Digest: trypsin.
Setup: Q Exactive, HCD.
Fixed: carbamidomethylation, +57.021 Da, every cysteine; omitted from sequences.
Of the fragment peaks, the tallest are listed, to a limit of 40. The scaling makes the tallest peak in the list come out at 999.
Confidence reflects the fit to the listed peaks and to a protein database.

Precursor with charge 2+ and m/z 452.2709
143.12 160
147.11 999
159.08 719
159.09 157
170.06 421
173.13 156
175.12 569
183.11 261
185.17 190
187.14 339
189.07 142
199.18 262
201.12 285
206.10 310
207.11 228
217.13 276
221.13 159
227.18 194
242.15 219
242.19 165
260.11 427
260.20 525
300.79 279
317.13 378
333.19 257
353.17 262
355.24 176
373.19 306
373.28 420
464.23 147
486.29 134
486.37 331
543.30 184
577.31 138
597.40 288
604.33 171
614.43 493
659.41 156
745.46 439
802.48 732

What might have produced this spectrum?
TGMQILLK (near certain, 99%)

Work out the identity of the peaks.
147.11 y1
802.48 y7
159.08 b2
260.20 y2
614.43 y5
745.46 y6
373.28 y3
317.13 int(GMQ)
486.37 y4
373.19 int(MQI)
597.40 y5-NH3
355.24 int(QIL)
242.19 y2-H2O

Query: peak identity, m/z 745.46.
The ion y6 gives the peak at m/z 745.46; it corresponds to the last 6 residues (MQILLK), charge 1+.

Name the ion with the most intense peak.
The ion at m/z 147.11 is y1, corresponding to the last residue (K), charge 1+.

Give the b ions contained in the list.
b2.

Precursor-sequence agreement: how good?
Calculation gives m/z 452.2702, hence an error of +1.5 ppm.